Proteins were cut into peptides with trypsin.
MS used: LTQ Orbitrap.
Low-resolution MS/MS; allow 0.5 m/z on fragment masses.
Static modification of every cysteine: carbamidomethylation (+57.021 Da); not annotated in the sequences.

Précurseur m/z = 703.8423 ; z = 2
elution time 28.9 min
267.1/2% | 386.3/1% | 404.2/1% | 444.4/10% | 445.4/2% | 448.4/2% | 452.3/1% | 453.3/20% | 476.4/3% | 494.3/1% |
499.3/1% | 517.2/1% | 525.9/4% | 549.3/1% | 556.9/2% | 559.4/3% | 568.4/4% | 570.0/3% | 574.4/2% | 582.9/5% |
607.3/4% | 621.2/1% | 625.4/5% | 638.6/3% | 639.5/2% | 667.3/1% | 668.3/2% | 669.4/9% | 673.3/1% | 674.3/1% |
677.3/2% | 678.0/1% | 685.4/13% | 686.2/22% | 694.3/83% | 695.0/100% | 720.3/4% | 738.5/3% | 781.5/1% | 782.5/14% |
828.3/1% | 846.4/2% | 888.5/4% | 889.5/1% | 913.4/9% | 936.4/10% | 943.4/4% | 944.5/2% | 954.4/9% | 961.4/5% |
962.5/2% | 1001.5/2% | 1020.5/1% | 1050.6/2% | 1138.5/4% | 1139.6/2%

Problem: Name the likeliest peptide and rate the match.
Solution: ELNHMLTDTGNR(+6) - 0.99

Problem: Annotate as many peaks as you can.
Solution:
  453.3 y4
  568.4 y5
  669.4 y6
  782.5 y7
  913.4 y8
  1050.6 y9
  525.9 y9^2
  582.9 y10^2
  625.4 b5
  738.5 b6
  954.4 b8
  556.9 b10^2
  476.4 b4-18
  607.3 b5-18
  720.3 b6-18
  936.4 b8-18
  695.0 precursor-18^2

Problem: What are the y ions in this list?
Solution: y4, y5, y6, y7, y8, y9 and y10.

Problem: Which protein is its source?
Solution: Protein S100-A16 (S100a16, Q9D708), residues 45 to 56.

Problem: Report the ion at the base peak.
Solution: The signal at m/z 695.0 corresponds to precursor-18^2, namely the whole peptide after loss of water.